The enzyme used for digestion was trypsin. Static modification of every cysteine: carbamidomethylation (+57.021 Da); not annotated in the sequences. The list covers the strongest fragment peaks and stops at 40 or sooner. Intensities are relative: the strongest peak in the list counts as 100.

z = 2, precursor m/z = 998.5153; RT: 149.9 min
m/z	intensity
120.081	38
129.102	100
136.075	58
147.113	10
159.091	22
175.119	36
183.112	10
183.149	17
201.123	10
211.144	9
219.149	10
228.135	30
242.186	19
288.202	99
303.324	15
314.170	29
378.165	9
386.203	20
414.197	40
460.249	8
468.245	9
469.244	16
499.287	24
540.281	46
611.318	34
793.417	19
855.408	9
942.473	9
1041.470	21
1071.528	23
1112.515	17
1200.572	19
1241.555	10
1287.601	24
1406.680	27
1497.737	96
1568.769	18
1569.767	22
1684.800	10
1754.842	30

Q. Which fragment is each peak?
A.
120.081,imm. F
136.075,imm. Y
175.119,y1
183.112,int LS-H2O
183.149,int PL-CO
201.123,int LS
211.144,int PL
242.186,b2
288.202,y2
386.203,y3-NH3
460.249,y4
499.287,b5
793.417,y7
1071.528,y9
1200.572,y10
1287.601,y11
1497.737,y13
1568.769,y14
1569.767,y14 iso1
1754.842,y16

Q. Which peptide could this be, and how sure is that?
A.
#1 IKADAPLSEMFGYIGDLR	0.99